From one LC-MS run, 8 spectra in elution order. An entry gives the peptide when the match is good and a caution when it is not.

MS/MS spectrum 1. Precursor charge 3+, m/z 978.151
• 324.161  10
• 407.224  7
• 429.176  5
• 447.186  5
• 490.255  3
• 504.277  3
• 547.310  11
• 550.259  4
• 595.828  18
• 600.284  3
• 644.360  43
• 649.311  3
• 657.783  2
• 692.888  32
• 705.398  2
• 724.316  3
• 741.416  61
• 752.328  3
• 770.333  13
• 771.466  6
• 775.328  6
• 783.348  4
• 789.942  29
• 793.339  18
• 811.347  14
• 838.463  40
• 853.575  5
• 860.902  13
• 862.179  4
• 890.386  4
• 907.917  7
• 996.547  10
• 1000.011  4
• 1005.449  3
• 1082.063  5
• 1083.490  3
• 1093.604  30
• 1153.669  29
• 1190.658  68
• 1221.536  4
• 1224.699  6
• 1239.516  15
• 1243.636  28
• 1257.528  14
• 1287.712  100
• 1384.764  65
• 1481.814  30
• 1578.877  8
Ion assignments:
  996.547 y9
  1093.604 y10
  547.310 y10++
  1190.658 y11
  595.828 y11++
  1287.712 y12
  644.360 y12++
  1384.764 y13
  692.888 y13++
  1481.814 y14
  741.416 y14++
  1578.877 y15
  789.942 y15++
  838.463 y16++
  1082.063 y21++
  1243.636 y24++
  447.186 b5
  770.333 b8
  1257.528 b13
  429.176 b5-H2O
  752.328 b8-H2O
  1239.516 b13-H2O
Suggested sequence: ASSSNPPEPESSSPPPPPPPPQPLASQQK
Assignment confidence: strong

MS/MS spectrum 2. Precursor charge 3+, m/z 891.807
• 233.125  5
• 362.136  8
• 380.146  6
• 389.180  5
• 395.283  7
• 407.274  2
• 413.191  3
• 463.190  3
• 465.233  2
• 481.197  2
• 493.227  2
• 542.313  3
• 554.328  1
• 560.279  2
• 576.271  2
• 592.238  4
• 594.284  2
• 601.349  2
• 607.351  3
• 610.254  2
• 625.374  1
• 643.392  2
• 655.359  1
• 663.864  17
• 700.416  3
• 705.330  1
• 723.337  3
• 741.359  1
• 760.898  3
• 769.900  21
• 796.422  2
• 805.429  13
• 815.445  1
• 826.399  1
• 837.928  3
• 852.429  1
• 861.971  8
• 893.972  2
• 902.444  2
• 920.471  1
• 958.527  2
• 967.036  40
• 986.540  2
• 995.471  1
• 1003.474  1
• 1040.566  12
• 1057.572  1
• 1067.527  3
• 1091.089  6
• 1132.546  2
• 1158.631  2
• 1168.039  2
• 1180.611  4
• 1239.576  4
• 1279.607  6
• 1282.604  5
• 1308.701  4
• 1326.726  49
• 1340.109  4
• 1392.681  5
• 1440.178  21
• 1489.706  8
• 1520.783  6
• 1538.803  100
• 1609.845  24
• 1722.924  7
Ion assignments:
  601.349 y4
  700.416 y5
  815.445 y6
  1057.572 y8
  1158.631 y9
  1326.726 y11
  663.864 y11++
  1538.803 y13
  769.900 y13++
  1609.845 y14
  805.429 y14++
  1722.924 y15
  861.971 y15++
  967.036 y17++
  1040.566 y18++
  1091.089 y19++
  380.146 b3
  493.227 b4
  594.284 b5
  741.359 b6
  1308.701 y11-H2O
  655.359 y11-NH3++
  1520.783 y13-H2O
  760.898 y13-H2O++
  796.422 y14-H2O++
  958.527 y17-NH3++
  362.136 b3-H2O
  576.271 b5-H2O
  723.337 b6-H2O
  465.233 a4
  607.351 PILAPD internal
Suggested sequence: YSEITFPILAPDPATNKDVH(+57.02)FLK
Assignment confidence: moderate

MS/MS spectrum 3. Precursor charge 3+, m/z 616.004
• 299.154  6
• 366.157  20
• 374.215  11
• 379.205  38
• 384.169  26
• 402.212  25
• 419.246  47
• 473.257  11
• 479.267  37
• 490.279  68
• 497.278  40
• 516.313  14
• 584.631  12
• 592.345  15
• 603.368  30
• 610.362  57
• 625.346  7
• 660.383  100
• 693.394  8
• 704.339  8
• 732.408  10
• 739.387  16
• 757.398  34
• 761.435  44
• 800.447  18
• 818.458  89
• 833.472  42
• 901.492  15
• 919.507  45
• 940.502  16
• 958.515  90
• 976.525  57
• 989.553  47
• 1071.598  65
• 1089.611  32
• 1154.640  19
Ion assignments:
  419.246 y3
  490.279 y4
  603.368 y5
  660.383 y6
  761.435 y7
  818.458 y8
  919.507 y9
  976.525 y10
  1089.611 y11
  497.278 b5
  610.362 b6
  757.398 b7
  402.212 y3-NH3
  473.257 y4-NH3
  800.447 y8-H2O
  901.492 y9-H2O
  958.515 y10-H2O
  1071.598 y11-H2O
  479.267 b5-H2O
  592.345 b6-H2O
  693.394 b7-CH4SO
  739.387 b7-H2O
  374.215 IIM(+15.99) internal
Suggested sequence: PNATIIM(+15.99)LGTGTGIAPFR
Assignment confidence: very strong

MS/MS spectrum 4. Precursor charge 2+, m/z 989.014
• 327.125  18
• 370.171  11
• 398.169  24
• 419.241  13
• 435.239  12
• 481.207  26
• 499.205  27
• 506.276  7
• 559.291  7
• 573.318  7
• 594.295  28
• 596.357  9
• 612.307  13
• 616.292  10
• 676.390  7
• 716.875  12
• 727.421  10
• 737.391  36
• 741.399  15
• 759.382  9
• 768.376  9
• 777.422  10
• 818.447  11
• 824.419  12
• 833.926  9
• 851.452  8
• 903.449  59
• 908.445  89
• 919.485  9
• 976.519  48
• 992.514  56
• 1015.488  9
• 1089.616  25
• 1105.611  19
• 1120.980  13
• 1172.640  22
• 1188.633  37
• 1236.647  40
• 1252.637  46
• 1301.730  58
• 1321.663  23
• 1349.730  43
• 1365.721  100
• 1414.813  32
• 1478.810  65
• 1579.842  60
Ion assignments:
  435.239 y3
  506.276 y4
  676.390 y6
  777.422 y7
  992.514 y10
  1105.611 y11
  1252.637 y12
  1365.721 y13
  1478.810 y14
  1579.842 y15
  327.125 b3
  398.169 b4
  612.307 b6
  1301.730 y13-CH4SO
  1414.813 y14-CH4SO
  481.207 b5-H2O
  594.295 b6-H2O
  370.171 a4
Suggested sequence: DPNATIIM(+15.99)LGTGTGIAP(+15.99)FR
Assignment confidence: moderate

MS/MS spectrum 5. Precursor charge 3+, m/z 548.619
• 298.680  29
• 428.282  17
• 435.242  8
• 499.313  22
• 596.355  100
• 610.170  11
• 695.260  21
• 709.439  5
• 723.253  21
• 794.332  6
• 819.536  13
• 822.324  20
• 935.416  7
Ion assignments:
  596.355 y6
  298.680 y6++
  709.439 y7
  610.170 b6
  723.253 b7
  822.324 b8
  935.416 b9
  695.260 a7
  794.332 a8
Suggested sequence: ALEGADLVIIPAGVPR with an iron(III) ion in place of three protons (+52.911 Da) (unlocalised)
Assignment confidence: weak

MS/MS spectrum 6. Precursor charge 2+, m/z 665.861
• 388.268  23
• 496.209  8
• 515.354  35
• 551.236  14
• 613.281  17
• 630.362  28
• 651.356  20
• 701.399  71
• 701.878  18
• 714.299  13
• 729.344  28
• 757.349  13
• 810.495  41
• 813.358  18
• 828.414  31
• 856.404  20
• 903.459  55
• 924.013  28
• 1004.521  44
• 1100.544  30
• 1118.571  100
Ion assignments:
  630.362 y5
  701.399 y6
  1004.521 y8
  1118.571 y9
  1100.544 y9-H2O
Suggested sequence: VINTW(+15.99)ADIINR
Assignment confidence: moderate

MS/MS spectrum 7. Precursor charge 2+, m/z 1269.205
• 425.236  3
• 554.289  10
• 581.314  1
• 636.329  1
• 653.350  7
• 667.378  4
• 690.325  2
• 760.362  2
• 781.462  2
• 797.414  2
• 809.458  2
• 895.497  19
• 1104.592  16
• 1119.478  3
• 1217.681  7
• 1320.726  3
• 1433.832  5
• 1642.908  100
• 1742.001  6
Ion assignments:
  1104.592 y10
  1217.681 y11
  1642.908 y15
  1742.001 y16
  554.289 b5
  667.378 b6
  895.497 b8
  1320.726 b12
  653.350 PVDIEV internal
Suggested sequence: NKPVDIEVPQTVLPDTVFEAVVK
Assignment confidence: strong

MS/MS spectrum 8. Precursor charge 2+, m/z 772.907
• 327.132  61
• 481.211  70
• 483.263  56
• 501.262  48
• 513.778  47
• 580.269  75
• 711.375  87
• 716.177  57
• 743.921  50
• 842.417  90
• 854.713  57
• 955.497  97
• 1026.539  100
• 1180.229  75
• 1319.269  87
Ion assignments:
  327.132 b3
  711.375 b7
  842.417 b8
  955.497 b9
  1026.539 b10
  481.211 b5-H2O
  483.263 PNATV internal
Suggested sequence: DPNATVIMLATGTGIA
Assignment confidence: strong

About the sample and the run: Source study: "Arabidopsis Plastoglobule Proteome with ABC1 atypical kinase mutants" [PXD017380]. Derived from Arabidopsis thaliana. Cleavage enzyme: trypsin. Analysis was carried out on Q Exactive.